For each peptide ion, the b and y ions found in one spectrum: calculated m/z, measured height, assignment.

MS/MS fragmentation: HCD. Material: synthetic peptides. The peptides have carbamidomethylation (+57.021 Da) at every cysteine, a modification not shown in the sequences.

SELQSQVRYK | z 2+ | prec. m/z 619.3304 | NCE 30
147.113	53	y1
217.082	100	b2
330.166	50	b3
454.751	18	y7++
466.277	31	y3
511.293	77	y8++
565.346	18	y4
693.404	20	y5
780.436	96	y6
1021.579	26	y8

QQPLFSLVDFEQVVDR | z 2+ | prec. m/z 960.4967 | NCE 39
175.119	100	y1
257.124	33	b2
290.146	11	y2
354.177	9	b3
389.214	15	y3
488.283	10	y4
504.243	6	y8++
616.341	31	y5
727.370	1	y12++
745.384	12	y6
892.452	90	y7
1007.479	39	y8
1106.548	40	y9
1219.632	19	y10
1306.664	41	y11
1453.732	25	y12
1566.816	6	y13
1663.869	28	y14

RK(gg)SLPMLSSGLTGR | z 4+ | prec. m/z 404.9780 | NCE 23
167.098	9	y3++
175.119	5	y1
223.640	5	y4++
232.140	25	y2
295.666	5	y6++
300.185	15	b4++
314.185	3	b7+++
333.188	100	y3
339.182	3	y7++
343.195	3	b8+++
348.711	17	b5++
372.206	2	b9+++
395.725	2	y8++
414.231	21	b6++
446.272	15	y4
470.773	28	b7++
486.278	6	b3
503.294	30	y5
509.771	15	y10++
514.289	21	b8++
557.805	3	b9++
586.316	20	b10++
590.326	24	y6
599.362	41	b4
642.858	4	b11++
677.358	22	y7
790.442	8	y8
827.456	12	b6
921.482	2	y9
940.540	4	b7

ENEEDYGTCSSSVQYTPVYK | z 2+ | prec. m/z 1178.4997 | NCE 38
147.113	10	y1
244.093	23	b2
310.176	66	y2
373.135	14	b3
409.245	8	y3
502.178	2	b4
506.297	100	y4
607.345	30	y5
617.205	2	b5
770.408	11	y6
898.467	11	y7
997.535	4	y8
1084.567	4	y9
1171.599	4	y10
1258.631	3	y11
1418.662	5	y12
1576.731	2	y14

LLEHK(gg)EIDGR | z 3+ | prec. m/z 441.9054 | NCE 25
227.175	12	b2
232.140	22	y2
347.167	17	y3
368.211	1	b5++
416.220	5	y6++
432.732	6	b6++
460.251	14	y4
484.749	21	y7++
489.274	3	b7++
493.277	2	b4
546.788	2	b8++
549.270	57	y8++
589.294	11	y5
605.812	100	y9++
831.432	8	y6
864.457	4	b6
968.491	1	y7